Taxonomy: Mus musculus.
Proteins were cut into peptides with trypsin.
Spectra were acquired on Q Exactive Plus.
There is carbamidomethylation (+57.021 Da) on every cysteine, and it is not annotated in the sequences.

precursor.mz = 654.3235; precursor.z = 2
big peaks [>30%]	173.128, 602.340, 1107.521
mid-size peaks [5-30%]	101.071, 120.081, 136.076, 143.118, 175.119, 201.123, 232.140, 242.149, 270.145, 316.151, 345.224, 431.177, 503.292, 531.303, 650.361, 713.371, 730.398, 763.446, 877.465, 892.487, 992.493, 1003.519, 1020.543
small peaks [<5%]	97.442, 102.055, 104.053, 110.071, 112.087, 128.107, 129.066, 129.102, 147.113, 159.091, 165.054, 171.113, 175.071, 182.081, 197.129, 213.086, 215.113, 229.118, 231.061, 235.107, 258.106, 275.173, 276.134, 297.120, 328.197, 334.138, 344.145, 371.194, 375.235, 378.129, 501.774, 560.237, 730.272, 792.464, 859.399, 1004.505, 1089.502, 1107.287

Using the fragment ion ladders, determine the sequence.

Charge 2+ and m/z 654.3235 put the neutral mass of the precursor at 1306.632 Da.

The y-ion series, read from the C-terminus, with a start of 19.018 (water plus a proton):
y1 175.119: +156.101 = R
y2 232.140: +57.021 = G
y3 345.224: +113.084 = L/I
y4 531.303: +186.079 = W
y5 602.340: +71.037 = A
y6 730.398: +128.058 = Q
y7 877.465: +147.067 = F
y8 992.493: +115.028 = D
y9 1107.521: +115.028 = D
Last y ion to whole peptide (MH+): 200.12 = tentatively L/I + S, or T + V, order unknown

The b series goes from the N-terminus, and its starting value is a proton (1.007):
b2 201.123: +200.116 = tentatively L/I + S, or T + V, order unknown
b3 316.151: +115.028 = D
b4 431.177: +115.026 = D

Putting the steps together: [gap 200.116]DDFQAWLGR. This is not a full sequence. L stands for leucine or isoleucine, which have the same mass.

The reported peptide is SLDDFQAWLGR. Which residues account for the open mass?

200.116 = SL (calculated 200.116)
The peptide's calculated mass is 1306.631 Da.

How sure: very high, 99%
Ion assignments:
101.071 → Q immonium
112.087 → R-NH3 immonium
120.081 → F immonium
143.118 → int(LG-CO)
159.091 → W immonium
171.113 → int(LG)
173.128 → a2+
175.119 → y1+
201.123 → b2+
215.113 → y2-NH3+
229.118 → int(LD)
231.061 → int(DD)
232.140 → y2+
276.134 → int(FQ)
316.151 → b3+
328.197 → y3-NH3+
344.145 → int(LDD)
345.224 → y3+
378.129 → int(DDF)
431.177 → b4+
531.303 → y4+
560.237 → b5-H2O+
602.340 → y5+
713.371 → y6-NH3+
730.398 → y6+
877.465 → y7+
992.493 → y8+
1089.502 → y9-H2O+
1107.521 → y9+
Further peaks fit a co-eluting peptide: SSIQELFQSIR (2+, m/z 654.35): b2+ 175.071, y3+ 375.235, y4+ 503.292, y5+ 650.361, y6+ 763.446, y7+ 892.487, y8+ 1020.543